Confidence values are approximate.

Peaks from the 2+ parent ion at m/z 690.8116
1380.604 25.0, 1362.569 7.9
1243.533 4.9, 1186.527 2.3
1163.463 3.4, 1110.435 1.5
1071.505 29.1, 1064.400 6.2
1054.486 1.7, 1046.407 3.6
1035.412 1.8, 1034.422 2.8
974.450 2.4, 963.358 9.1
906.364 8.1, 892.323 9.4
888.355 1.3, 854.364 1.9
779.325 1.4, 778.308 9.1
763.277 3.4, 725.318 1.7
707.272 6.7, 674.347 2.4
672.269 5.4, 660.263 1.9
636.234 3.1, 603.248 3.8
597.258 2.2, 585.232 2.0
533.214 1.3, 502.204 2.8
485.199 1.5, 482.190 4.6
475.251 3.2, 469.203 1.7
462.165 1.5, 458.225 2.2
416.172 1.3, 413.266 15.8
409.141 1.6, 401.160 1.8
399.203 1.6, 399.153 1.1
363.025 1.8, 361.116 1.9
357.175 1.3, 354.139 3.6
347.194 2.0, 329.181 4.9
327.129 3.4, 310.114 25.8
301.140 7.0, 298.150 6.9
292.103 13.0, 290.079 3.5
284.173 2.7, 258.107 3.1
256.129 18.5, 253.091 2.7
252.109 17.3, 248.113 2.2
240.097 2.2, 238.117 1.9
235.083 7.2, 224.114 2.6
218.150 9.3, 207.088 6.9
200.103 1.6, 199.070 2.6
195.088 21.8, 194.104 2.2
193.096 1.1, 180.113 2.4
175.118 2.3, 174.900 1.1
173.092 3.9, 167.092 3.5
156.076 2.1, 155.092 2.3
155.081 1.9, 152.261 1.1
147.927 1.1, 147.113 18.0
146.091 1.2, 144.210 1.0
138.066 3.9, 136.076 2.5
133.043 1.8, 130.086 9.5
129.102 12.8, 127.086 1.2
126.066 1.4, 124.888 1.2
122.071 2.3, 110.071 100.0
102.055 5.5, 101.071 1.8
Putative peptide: HGDPGD(cam)AAQQEAK
How sure: 75%
Other candidates: another sequence or form [25%]
Identified fragments: 101.071 (immonium Q), 102.055 (immonium E), 110.071 (immonium H), 127.086 (internal-PG-CO), 129.102 (y(1)-H2O), 130.086 (y(1)-NH3), 147.113 (y(1)), 155.081 (internal-PG), 167.092 (a(2)), 195.088 (b(2)), 200.103 (internal-AQ), 218.150 (y(2)), 240.097 (internal-QE-H2O), 258.107 (internal-QE), 292.103 (b(3)-H2O), 310.114 (b(3)), 327.129 (internal-PGD(cam)), 329.181 (y(3)-H2O), 347.194 (y(3)), 354.139 (b(7)²⁺), 458.225 (y(4)-NH3), 469.203 (internal-PGD(cam)AA), 475.251 (y(4)), 597.258 (internal-PGD(cam)AAQ), 636.234 (b(6)), 674.347 (y(6)), 707.272 (b(7)), 778.308 (b(8)), 888.355 (b(9)-H2O), 906.364 (b(9)), 974.450 (y(9)), 1034.422 (b(10)), 1054.486 (y(10)-NH3), 1071.505 (y(10)), 1163.463 (b(11)), 1186.527 (y(11)), 1243.533 (y(12)), 1380.604 (prec)

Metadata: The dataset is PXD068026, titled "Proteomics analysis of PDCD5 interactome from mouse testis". Species of origin: Mus musculus. Sample conditions: material: testis; genotype: wild type; extract: PDCD5 immunoprecipitate. The digest was prepared with trypsin. Instrument used: Q Exactive Plus. Note that fragments of known charge are reported as if singly charged.